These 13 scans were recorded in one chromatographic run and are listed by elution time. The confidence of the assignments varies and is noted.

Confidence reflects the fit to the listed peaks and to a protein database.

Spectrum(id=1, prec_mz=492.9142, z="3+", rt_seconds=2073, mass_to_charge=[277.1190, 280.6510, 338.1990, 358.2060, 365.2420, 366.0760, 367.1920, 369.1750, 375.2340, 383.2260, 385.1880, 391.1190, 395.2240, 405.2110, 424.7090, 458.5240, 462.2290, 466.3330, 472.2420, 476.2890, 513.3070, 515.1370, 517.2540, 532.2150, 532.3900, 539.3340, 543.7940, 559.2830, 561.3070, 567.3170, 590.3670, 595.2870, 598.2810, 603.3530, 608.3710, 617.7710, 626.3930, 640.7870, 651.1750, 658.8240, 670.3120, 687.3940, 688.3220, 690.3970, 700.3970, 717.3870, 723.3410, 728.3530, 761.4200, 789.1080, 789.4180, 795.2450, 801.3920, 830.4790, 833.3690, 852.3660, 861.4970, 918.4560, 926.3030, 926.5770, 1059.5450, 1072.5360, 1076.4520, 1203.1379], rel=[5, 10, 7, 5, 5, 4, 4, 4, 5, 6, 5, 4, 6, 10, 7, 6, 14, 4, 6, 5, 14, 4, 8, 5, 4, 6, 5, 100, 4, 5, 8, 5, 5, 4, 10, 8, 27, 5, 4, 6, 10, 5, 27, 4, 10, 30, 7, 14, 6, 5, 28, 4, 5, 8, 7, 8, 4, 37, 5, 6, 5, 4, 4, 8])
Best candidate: KPTVSIM[+31.9898]EPGETR
Estimated confidence: high, 90%
Next best: none
Modifications: dioxidation on M7; Neutral mass: 1475.721 Da
Labelled peaks: {"y3": 405.2110, "y4": 462.2290, "y5": 559.2830, "y6": 688.3220, "b5": 513.3070, "b6": 626.3930, "b7": 789.4180, "b8": 918.4560, "b10": 1072.5360, "y6-H2O": 670.3120, "b6-H2O": 608.3710, "a7": 761.4200}

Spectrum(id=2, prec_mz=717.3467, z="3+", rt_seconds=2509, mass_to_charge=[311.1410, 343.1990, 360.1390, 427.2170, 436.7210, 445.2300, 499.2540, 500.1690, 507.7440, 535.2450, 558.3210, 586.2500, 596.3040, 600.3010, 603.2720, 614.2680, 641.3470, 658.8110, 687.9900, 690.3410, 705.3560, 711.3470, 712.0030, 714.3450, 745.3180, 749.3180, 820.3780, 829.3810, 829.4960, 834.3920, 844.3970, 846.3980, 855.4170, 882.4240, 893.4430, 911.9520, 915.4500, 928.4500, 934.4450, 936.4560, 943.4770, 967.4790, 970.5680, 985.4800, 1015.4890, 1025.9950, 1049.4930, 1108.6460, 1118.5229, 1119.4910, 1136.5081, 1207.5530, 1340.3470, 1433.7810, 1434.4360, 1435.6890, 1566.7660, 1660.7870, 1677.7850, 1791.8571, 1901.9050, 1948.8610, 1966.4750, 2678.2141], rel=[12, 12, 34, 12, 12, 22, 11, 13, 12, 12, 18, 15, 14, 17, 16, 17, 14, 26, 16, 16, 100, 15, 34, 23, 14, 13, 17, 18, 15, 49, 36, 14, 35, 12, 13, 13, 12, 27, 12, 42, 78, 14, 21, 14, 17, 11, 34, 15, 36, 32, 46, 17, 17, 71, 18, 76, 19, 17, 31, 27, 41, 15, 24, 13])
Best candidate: TEELNKEVASNTEM[+15.9949]IQT[-18.0106]SK
Estimated confidence: low, 45%
Next best: TEELNKEVASNTEM[+15.9949]IQTS[-18.0106]K (low, 45%)
The doubt is over which residue is modified.
Neutral mass: 2149.018 Da
Labelled peaks (first sequence): {"y4": 445.2300, "y5": 558.3210, "y6": 705.3560, "y7": 834.3920, "y9": 1049.4930, "y10": 1136.5081, "y11": 1207.5530, "y13": 1435.6890, "y15": 1677.7850, "b3": 360.1390, "b7": 844.3970, "b8": 943.4770, "b12²⁺": 658.8110, "y10-H2O": 1118.5229, "y10-NH3": 1119.4910, "y15-NH3": 1660.7870, "y17-H2O": 1901.9050, "b9-NH3²⁺": 499.2540, "b13-H2O²⁺": 714.3450, "prec-H2O³⁺": 711.3470}

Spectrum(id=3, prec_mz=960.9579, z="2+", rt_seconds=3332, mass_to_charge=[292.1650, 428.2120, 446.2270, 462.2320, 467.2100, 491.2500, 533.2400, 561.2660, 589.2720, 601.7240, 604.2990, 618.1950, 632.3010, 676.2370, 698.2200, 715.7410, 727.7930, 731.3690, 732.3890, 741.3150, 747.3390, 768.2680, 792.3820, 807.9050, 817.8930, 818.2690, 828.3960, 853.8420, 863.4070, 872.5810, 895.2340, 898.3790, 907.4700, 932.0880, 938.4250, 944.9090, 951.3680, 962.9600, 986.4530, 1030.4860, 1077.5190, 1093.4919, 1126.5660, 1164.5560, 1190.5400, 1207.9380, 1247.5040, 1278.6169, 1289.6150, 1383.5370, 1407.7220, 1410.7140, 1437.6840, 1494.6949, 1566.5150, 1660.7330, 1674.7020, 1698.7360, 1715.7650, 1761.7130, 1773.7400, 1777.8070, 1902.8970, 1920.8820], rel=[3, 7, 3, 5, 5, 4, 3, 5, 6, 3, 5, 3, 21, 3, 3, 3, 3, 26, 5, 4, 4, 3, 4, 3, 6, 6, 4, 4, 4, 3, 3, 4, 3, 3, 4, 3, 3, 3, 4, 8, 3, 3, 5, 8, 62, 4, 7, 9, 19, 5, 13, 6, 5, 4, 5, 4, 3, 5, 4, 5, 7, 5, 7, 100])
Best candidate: AAVDAGFVPNDM[+15.9949]QVGQTGK
Estimated confidence: very low, 35%
Next best: none
Neutral mass: 1919.901 Da
Labelled peaks: {"y10": 1093.4919, "y11": 1190.5400, "y12": 1289.6150, "b5": 428.2120, "b7": 632.3010, "b8": 731.3690}

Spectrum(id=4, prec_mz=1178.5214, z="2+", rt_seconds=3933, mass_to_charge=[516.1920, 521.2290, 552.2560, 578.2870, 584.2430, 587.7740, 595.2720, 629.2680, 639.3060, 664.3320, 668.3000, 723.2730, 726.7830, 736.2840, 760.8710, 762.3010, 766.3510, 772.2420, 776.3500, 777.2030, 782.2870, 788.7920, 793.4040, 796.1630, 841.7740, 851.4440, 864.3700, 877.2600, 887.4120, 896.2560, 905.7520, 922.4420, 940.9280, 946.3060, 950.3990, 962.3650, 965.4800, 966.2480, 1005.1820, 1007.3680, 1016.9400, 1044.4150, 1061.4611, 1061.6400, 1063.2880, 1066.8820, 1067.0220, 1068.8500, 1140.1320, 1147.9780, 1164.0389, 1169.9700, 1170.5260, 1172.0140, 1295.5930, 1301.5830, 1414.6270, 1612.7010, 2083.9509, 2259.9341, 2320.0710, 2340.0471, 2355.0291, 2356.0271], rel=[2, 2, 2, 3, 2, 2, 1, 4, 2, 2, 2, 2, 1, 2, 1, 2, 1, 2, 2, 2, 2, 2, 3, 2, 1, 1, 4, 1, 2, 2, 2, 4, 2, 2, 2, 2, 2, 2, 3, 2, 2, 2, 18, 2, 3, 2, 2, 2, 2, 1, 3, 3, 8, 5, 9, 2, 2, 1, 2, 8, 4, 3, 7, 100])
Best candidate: EAEGELPESGGPAAPPDAELS[+79.9663]PR
Estimated confidence: low, 55%
Next best: none
Neutral mass: 2355.028 Da
Labelled peaks: {"y4": 552.2560, "y9": 1061.4611, "y14": 1414.6270, "y17²⁺": 864.3700, "b5": 516.1920, "b6": 629.2680, "b14": 1295.5930, "y16-H2O": 1612.7010, "b22-H3PO4": 2083.9509, "prec": 2356.0271}

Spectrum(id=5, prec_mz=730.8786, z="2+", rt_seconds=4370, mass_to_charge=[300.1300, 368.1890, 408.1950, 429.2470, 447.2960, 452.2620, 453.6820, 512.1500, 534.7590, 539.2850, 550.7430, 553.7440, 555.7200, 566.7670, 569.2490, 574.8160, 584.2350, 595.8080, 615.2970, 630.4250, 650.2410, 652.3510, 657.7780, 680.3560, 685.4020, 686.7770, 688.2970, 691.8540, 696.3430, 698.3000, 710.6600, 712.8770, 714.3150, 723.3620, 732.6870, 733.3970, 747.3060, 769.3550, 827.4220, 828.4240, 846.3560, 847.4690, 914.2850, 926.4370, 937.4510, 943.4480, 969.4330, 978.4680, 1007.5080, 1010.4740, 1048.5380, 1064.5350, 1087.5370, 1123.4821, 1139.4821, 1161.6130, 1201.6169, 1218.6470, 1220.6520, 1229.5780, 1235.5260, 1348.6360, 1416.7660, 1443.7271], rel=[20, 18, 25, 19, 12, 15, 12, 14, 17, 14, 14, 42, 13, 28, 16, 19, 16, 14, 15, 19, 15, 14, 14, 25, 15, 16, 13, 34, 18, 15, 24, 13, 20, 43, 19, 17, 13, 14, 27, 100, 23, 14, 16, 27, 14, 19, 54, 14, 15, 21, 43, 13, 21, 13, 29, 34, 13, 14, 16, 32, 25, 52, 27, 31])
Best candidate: NQGLDSLFR[+0.9840]ANPK
Estimated confidence: low, 40%
Next best: none
Neutral mass: 1459.743 Da
Labelled peaks: {"y4": 429.2470, "y6": 733.3970, "y9": 1048.5380, "y10": 1161.6130, "y11": 1218.6470, "b3": 300.1300, "y11-NH3": 1201.6169}

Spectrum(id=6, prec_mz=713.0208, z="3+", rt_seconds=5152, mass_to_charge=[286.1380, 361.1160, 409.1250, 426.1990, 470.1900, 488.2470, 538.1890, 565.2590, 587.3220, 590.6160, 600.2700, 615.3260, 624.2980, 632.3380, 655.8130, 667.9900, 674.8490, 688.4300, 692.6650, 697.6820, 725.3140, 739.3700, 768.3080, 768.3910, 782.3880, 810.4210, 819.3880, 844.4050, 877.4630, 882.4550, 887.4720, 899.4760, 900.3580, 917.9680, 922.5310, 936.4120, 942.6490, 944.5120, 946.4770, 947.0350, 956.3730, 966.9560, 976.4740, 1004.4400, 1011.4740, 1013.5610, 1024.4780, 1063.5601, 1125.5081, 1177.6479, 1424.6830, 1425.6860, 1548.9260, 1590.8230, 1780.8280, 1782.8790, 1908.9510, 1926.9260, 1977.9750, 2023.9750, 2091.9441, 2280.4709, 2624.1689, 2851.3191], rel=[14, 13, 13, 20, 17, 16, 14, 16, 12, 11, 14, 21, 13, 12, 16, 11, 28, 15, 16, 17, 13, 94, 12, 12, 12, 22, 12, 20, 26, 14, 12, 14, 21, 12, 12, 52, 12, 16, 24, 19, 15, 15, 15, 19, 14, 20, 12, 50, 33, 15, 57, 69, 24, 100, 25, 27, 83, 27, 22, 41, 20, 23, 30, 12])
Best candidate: LDGAW[+3.9949]LEGDLSVADKDVTTK
Estimated confidence: low, 40%
Next best: none
Neutral mass: 2136.041 Da
Labelled peaks: {"y8": 877.4630, "y10": 1063.5601, "y13²⁺": 674.8490, "y14²⁺": 739.3700, "y15": 1590.8230, "y18": 1908.9510, "y19": 2023.9750, "b3": 286.1380}

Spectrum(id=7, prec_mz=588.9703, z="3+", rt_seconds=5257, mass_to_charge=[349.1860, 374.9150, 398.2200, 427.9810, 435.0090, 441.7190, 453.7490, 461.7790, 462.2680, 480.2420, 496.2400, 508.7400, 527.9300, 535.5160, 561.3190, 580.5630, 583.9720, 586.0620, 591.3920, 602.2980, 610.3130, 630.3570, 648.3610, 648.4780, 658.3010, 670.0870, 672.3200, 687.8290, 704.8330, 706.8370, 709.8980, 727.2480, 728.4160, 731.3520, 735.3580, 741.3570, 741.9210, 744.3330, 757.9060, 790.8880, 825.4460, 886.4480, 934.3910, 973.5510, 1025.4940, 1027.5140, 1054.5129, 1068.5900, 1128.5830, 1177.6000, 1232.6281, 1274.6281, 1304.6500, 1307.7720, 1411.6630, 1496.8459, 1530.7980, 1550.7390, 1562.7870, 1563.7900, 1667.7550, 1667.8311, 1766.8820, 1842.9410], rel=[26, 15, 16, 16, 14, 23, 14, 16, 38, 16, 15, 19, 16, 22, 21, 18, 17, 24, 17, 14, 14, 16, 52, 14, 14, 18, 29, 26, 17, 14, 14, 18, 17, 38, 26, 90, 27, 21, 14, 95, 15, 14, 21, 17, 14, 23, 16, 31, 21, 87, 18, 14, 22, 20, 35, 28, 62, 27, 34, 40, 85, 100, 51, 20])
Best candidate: AIVAIENPADVSVISSR + an aluminium ion in place of three protons (+23.958 Da) (site open)
Estimated confidence: low, 40%
Next best: none
Neutral mass: 1763.889 Da
Labelled peaks: {"y3": 349.1860, "y4": 462.2680, "y6": 648.3610, "y14²⁺": 741.3570, "y15²⁺": 790.8880, "b7": 735.3580, "y6-H2O": 630.3570, "y15-H2O": 1562.7870, "y15-NH3": 1563.7900}

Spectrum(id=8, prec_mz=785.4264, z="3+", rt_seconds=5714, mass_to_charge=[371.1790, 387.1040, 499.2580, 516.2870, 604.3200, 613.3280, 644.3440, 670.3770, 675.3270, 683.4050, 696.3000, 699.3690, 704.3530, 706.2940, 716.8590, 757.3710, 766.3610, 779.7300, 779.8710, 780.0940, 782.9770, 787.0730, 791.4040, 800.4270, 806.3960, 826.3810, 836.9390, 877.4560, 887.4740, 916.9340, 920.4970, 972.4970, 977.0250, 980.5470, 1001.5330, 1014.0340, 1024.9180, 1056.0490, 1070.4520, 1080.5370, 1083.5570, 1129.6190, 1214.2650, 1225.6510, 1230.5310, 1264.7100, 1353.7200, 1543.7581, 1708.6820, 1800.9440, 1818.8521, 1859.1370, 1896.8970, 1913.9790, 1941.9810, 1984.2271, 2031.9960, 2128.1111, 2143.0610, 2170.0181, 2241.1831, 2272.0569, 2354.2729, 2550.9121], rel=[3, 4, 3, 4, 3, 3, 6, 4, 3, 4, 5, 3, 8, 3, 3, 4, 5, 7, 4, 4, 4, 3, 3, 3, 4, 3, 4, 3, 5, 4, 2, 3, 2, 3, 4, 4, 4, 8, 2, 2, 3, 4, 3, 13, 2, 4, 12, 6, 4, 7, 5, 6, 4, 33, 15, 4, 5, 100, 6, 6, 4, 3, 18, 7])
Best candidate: LITINQQW[+3.9949]KPIEELQNVQR
Estimated confidence: high, 85%
Next best: none
Modifications: oxidation to kynurenine on W8; Neutral mass: 2353.257 Da
Labelled peaks: {"y4": 516.2870, "y5": 644.3440, "y10": 1225.6510, "y10²⁺": 613.3280, "y15": 1913.9790, "y16²⁺": 1014.0340, "y17": 2128.1111, "y18": 2241.1831, "b6": 683.4050, "b8": 1001.5330, "b9": 1129.6190, "b16²⁺": 977.0250, "y4-NH3": 499.2580, "y10-H2O²⁺": 604.3200, "y17-NH3²⁺": 1056.0490, "prec": 2354.2729}

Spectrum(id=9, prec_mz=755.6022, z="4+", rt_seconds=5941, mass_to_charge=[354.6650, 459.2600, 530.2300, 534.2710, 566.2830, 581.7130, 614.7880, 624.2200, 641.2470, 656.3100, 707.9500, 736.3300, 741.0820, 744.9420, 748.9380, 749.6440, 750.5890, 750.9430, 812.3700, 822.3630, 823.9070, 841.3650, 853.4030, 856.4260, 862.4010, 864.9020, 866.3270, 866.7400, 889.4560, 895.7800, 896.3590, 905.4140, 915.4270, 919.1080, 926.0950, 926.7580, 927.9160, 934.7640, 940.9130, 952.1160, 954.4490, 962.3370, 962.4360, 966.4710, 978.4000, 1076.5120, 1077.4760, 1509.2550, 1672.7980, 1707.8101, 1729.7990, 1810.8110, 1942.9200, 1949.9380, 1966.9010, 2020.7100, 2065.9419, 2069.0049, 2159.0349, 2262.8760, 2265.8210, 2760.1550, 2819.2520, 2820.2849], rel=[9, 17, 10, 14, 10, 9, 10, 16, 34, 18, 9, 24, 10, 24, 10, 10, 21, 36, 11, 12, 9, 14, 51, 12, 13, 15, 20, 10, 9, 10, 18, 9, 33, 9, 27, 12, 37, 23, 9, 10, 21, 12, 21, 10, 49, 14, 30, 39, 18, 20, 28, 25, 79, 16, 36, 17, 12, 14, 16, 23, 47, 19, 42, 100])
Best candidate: unidentified
Neutral mass: 3018.380 Da

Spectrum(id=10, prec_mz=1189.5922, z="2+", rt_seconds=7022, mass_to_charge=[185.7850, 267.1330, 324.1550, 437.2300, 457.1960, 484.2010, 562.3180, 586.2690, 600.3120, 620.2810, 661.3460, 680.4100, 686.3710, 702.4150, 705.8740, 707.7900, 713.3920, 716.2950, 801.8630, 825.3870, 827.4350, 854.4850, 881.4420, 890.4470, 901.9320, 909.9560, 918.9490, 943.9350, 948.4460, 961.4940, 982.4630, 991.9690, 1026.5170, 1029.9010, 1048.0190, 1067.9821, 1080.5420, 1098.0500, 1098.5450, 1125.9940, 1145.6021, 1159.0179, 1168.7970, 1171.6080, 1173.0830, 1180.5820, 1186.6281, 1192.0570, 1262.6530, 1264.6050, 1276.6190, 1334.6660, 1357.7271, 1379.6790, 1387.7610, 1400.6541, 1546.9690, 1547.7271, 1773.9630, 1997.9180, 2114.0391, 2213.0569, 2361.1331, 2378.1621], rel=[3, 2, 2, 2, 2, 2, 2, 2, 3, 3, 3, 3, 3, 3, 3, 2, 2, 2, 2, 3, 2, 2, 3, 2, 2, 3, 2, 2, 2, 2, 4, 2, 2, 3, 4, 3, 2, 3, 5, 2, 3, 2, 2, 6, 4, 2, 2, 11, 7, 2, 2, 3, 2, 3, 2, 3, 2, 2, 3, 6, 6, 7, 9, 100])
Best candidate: EPPLELKDTDAAVGDNIGYITF
Estimated confidence: high, 85%
Next best: none
Modifications: none; Neutral mass: 2377.170 Da; Specificity: one end was not made by the enzyme
Labelled peaks: {"y2": 267.1330, "y5": 600.3120, "y6": 713.3920, "y7": 827.4350, "y10": 1098.5450, "b3": 324.1550, "b13": 1379.6790, "b21": 2213.0569, "y9-NH3": 982.4630, "y10-H2O": 1080.5420, "b6-H2O": 661.3460, "b17-NH3²⁺": 881.4420, "b18-NH3²⁺": 909.9560, "b20-NH3²⁺": 1048.0190, "b21-H2O²⁺": 1098.0500, "prec-H2O²⁺": 1180.5820, "prec": 2378.1621}

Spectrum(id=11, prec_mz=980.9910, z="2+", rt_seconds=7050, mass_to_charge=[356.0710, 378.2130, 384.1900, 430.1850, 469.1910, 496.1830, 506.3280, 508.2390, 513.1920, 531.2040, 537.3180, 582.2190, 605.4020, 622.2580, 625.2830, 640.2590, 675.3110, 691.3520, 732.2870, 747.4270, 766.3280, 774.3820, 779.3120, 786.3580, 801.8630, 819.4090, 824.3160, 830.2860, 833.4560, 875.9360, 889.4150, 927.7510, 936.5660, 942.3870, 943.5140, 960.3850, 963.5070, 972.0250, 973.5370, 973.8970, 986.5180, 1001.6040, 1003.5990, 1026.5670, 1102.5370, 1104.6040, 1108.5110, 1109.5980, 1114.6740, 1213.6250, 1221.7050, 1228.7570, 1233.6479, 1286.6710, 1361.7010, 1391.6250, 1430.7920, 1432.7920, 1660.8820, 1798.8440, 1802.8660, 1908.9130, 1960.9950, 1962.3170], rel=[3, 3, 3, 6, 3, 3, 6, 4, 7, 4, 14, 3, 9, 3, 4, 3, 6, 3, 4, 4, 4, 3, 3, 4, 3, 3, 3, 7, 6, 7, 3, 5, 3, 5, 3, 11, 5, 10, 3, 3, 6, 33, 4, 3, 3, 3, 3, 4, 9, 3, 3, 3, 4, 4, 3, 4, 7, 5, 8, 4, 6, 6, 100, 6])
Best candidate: EGDQTSNN[+0.9840]IPADIVFVLK
Estimated confidence: moderate, 65%
Next best: EGDQTSN[+0.9840]NIPADIVFVLK (very low, 25%)
The doubt is over which residue is modified.
Neutral mass: 1959.967 Da
Labelled peaks (first sequence): {"y4": 506.3280, "y5": 605.4020, "y9": 1001.6040, "y10": 1114.6740, "y13": 1430.7920, "b5": 531.2040, "b7": 732.2870, "b9": 960.3850, "b5-H2O": 513.1920, "b8-NH3": 830.2860, "b9-H2O": 942.3870, "prec": 1960.9950}

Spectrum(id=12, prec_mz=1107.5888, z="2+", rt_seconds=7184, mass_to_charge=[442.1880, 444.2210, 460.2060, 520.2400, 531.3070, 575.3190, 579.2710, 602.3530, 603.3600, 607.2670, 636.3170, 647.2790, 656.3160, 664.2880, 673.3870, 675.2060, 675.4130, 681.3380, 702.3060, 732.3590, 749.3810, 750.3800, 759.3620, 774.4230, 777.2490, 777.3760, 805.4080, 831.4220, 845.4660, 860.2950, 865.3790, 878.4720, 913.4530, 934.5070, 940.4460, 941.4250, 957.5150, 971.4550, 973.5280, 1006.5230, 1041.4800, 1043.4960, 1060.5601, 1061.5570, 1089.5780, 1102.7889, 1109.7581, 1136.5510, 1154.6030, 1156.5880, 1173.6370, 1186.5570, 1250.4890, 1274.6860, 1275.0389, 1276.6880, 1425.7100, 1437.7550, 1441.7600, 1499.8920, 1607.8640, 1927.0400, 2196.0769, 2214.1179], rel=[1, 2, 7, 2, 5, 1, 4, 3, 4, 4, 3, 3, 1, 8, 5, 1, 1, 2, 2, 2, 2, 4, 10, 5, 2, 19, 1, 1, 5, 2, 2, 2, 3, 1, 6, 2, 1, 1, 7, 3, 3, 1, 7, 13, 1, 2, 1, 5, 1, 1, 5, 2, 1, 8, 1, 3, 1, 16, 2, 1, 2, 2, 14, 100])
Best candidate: VEEKEPEVTISSIRP[+15.9949]ISER
Estimated confidence: very low, 35%
Next best: none
Neutral mass: 2213.163 Da
Labelled peaks: {"y8": 973.5280, "y9": 1060.5601, "y10": 1173.6370, "y11": 1274.6860, "b8": 940.4460, "b9": 1041.4800, "b10-H2O": 1136.5510, "b12-NH3²⁺": 656.3160, "prec": 2214.1179}

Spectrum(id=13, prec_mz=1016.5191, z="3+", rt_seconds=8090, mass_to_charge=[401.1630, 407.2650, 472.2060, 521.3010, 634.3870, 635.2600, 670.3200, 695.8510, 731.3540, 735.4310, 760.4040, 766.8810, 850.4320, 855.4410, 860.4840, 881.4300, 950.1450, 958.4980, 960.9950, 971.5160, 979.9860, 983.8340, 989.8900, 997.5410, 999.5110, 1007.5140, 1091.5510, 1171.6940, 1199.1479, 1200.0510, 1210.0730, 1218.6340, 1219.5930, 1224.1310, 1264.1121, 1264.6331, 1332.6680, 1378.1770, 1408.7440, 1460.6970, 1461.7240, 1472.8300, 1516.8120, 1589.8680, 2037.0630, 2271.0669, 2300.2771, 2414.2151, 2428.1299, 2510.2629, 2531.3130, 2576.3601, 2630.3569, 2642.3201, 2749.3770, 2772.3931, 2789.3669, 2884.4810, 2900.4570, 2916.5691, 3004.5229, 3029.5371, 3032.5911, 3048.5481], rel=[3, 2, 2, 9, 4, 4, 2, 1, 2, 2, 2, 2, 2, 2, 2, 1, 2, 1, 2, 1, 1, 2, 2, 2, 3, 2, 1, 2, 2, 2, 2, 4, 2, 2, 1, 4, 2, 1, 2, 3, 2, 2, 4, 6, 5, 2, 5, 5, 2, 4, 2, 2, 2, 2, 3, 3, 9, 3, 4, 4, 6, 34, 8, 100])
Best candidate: DVDAAYLNKVELEAKVDSLND[-18.0106]EINFLK
Estimated confidence: very low, 10%
Next best: DVDAAYLNKVELEAKVD[-18.0106]SLNDEINFLK (very low, 10%); DVDAAYLNKVELEAKVDS[-18.0106]LNDEINFLK (very low, 10%); DVDAAYLNKVELEAKVDSLNDE[-18.0106]INFLK (very low, 5%)
The doubt is over which residue is modified.
Neutral mass: 3046.535 Da
Labelled peaks (first sequence): {"y3": 407.2650, "y4": 521.3010, "y5": 634.3870, "y13": 1516.8120, "y22": 2576.3601, "b4": 401.1630, "b5": 472.2060, "b6": 635.2600, "b22": 2414.2151, "b23²⁺": 1264.1121, "y15-NH3²⁺": 850.4320, "y23-NH3": 2630.3569, "y25-NH3²⁺": 1408.7440, "b23-NH3": 2510.2629, "b26-NH3": 2884.4810}

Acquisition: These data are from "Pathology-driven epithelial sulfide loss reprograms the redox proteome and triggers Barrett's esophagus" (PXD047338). This one is from Homo sapiens. The study examines protein persulfidation and total proteome changes in esophageal epithelium across healthy squamous, reflux-exposed (GERD) and metaplastic (Barrett's esophagus) tissue from patients. Experimental models altering hydrogen sulfide levels are also used. Sample conditions: material: esophageal biopsy. Proteins were digested with trypsin. The mass spectrometer used for acquisition was timsTOF Pro 2.